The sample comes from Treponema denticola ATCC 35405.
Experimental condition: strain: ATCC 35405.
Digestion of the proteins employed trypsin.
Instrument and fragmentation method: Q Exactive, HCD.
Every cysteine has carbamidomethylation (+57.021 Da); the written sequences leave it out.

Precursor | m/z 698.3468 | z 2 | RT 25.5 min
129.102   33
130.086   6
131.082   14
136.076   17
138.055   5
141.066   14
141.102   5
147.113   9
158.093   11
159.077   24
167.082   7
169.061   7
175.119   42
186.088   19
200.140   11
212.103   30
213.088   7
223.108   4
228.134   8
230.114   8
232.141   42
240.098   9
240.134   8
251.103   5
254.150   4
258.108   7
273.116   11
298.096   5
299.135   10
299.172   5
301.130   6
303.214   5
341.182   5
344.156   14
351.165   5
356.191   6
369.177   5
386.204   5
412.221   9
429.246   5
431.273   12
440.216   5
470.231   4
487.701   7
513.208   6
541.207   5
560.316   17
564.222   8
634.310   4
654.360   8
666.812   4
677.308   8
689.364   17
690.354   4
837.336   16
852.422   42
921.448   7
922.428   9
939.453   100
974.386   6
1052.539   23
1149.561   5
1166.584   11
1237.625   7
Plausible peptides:
  ASANLSYEEQKR (secure)
Modified residues: none
Chemical formula: C58H94N18O22
Calculated mass: 1394.6790 Da
Mass error: +0.0 ppm
Matched intensity: 65%
Bonds covered: 10 of 11
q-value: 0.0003
Species: Treponema denticola
Measured neutral mass: 1394.679 Da
Order not shown by the fragments: A1-S2
Identified fragments: y(1)+ (175.119) | y(2)+ (303.214) | y(3)+ (431.273) | y(4)+ (560.316) | y(5)+ (689.364) | y(6)+ (852.422) | y(7)+ (939.453) | y(7)++ (470.231) | y(8)+ (1052.539) | y(9)+ (1166.584) | y(10)+ (1237.625) | b(2)+ (159.077) | b(3)+ (230.114) | b(4)+ (344.156) | y(1)-NH3+ (158.093) | y(7)-H2O+ (921.448) | y(7)-NH3+ (922.428) | y(9)-NH3+ (1149.561) | b(2)-H2O+ (141.066) | b(3)-H2O+ (212.103) | b(5)-NH3+ (440.216) | a(2)+ (131.082) | AN internal (186.088) | NL-CO internal (200.140) | SY-CO internal (223.108) | NL internal (228.134) | EQ-H2O internal (240.098) | SY internal (251.103) | EQ internal (258.108) | ANL internal (299.172) | EQK internal (386.204) | immonium Y (136.076)